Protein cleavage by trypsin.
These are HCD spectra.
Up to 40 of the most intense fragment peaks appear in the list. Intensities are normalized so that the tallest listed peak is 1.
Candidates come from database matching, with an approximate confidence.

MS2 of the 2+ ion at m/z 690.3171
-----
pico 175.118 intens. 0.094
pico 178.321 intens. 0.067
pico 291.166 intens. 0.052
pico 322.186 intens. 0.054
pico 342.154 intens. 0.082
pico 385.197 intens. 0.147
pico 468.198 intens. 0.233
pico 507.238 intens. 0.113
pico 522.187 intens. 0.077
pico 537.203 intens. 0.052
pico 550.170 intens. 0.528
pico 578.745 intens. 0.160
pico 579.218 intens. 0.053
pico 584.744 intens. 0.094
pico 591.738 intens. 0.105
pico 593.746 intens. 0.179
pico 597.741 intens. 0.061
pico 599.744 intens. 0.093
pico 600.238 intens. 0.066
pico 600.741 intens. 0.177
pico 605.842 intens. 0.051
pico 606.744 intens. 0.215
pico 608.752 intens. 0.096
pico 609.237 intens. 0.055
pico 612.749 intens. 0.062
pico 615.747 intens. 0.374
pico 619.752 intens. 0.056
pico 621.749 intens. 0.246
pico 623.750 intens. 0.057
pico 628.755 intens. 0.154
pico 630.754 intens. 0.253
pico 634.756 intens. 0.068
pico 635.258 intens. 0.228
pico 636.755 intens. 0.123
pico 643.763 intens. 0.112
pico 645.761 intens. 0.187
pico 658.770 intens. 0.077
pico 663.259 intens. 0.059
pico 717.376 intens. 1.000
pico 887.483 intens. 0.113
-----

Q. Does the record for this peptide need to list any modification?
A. Yes. Modification list: trioxidation on C4.

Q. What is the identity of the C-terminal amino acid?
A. K, lysine.

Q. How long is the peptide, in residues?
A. 13 residues in total.

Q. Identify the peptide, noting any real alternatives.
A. HGFC(triox)GIPITDSGK, probability 90%

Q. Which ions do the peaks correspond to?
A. [(291.17, "y3+"), (342.15, "b3+"), (507.24, "y5+"), (550.17, "b5+"), (635.26, "a6+"), (663.26, "b6+"), (717.38, "y7+"), (887.48, "y9+")]

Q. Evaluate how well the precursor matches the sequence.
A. theoretical_mz=690.3166; error=+0.7 ppm.

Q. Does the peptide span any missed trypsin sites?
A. No missed cleavages.

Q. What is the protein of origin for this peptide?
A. Inosine-5'-monophosphate dehydrogenase (FGENESH: predicted gene_1.27, A0A0K3CAJ2, Rhodotorula toruloides), residues 144 to 156 (other genes whose proteins hold it: 3).